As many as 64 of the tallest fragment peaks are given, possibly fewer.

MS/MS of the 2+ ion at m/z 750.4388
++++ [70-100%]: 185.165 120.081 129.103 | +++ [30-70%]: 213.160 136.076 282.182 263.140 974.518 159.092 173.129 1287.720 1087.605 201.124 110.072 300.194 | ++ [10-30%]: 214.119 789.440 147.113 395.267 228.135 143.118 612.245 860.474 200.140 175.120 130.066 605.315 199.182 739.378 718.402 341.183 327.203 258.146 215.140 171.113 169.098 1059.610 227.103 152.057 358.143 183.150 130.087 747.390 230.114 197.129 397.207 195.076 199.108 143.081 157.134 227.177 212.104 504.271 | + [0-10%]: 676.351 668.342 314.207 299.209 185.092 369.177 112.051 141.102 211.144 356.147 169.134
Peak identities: 185.165 a2, 129.103 y1-H2O, 213.160 b2, 282.182 b3-H2O, 974.518 y9, 1287.720 y12, 1087.605 y10, 300.194 b3, 789.440 y7, 147.113 y1, 395.267 b4-H2O, 860.474 y8, 605.315 y5, 718.402 y6, 258.146 y2-H2O, 130.087 y1-NH3, 504.271 y4, 314.207 ISI internal
Proposed sequence: VISIINAALTDIEK 99%
Modifications: none
Formula: C67H118N16O22
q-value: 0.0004
From protein: Interferon-gamma-inducible GTPase 10 (Gm12250, Q0GUM3)
Residues: 53-66
Order not shown by the fragments: V1-I2, D11-E13

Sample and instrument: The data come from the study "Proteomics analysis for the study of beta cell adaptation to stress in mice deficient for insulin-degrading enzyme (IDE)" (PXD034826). Sample from Mus musculus. Protein cleavage by trypsin. The instrument used was timsTOF. Fragments with a clear isotope pattern were recalculated as singly charged ions.